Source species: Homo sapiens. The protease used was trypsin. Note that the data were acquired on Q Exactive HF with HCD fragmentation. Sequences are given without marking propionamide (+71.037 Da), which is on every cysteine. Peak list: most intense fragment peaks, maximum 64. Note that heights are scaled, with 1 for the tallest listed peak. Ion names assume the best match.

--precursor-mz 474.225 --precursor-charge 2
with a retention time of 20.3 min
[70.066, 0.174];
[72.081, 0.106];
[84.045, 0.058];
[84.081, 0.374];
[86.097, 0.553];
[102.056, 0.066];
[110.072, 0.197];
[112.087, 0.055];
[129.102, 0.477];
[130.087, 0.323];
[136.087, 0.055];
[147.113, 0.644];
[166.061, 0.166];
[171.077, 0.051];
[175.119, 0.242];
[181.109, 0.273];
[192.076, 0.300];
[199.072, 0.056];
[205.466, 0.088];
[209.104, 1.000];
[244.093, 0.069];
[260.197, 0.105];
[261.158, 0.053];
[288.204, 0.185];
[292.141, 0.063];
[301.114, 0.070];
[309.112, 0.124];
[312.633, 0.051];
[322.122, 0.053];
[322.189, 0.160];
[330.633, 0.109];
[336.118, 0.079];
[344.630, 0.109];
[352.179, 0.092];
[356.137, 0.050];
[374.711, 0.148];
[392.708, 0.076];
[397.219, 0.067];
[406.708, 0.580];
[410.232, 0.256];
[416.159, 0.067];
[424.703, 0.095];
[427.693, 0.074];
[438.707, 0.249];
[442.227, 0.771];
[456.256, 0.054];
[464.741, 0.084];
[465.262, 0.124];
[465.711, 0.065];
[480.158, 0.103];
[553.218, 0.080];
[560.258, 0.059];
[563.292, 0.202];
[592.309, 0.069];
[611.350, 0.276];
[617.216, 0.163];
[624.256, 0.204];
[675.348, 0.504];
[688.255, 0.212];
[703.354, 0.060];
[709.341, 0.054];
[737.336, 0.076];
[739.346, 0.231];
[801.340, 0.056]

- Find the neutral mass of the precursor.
  The m/z less the proton mass (1.00728), all multiplied by 2, is 946.435 Da.

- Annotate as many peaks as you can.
  84.08 is imm K-NH3 | 86.10 is imm L/I | 110.07 is imm H | 129.10 is y1-H2O | 130.09 is y1-NH3 | 147.11 is y1 | 181.11 is a2 | 209.10 is b2 | 260.20 is y2 | 292.14 is b3-CH4SO | 309.11 is b5++ | 336.12 is b6-NH3++ | 344.63 is b6++ | 356.14 is b3 | 406.71 is y7-CH4SO++ | 438.71 is y7++ | 442.23 is precursor-CH4SO++ | 465.71 is precursor-NH3++ | 480.16 is int. M(ox)M(ox)NA | 553.22 is b5-CH4SO | 592.31 is y5 | 617.22 is b5 | 624.26 is b6-CH4SO | 675.35 is y6-CH4SO | 688.26 is b6 | 737.34 is b7-CH4SO | 739.35 is y6 | 801.34 is b7

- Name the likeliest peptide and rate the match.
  {"AHM(ox)M(ox)NAIK": "99%"}